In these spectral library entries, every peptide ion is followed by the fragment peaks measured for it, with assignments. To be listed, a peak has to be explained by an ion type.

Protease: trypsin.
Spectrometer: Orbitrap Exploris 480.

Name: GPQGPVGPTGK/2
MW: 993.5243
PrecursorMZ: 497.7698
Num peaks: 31
101.070 233 immonium Q
127.087 417 a2
129.102 41 y1-H2O
147.112 24 y1
155.082 296 b2
204.134 73 y2
226.118 77 internal PQ
255.145 38 a3
256.129 21 internal GPT
265.129 32 b3-H2O
266.113 27 b3-NH3
283.140 62 b3
305.182 17 y3
312.166 31 a4
323.135 26 b4-NH3
328.192 25 y7++
340.162 76 b4
402.235 90 y4
441.246 47 y5-H2O
459.256 353 y5
460.746 40 y10-NH3++
519.257 17 b6-NH3
536.284 18 b6
558.325 31 y6
637.367 20 y7-H2O
655.377 429 y7
694.388 39 y8-H2O
712.399 999 y8
822.447 97 y9-H2O
823.430 333 y9-NH3
937.508 226 y10
ID confidence: almost certain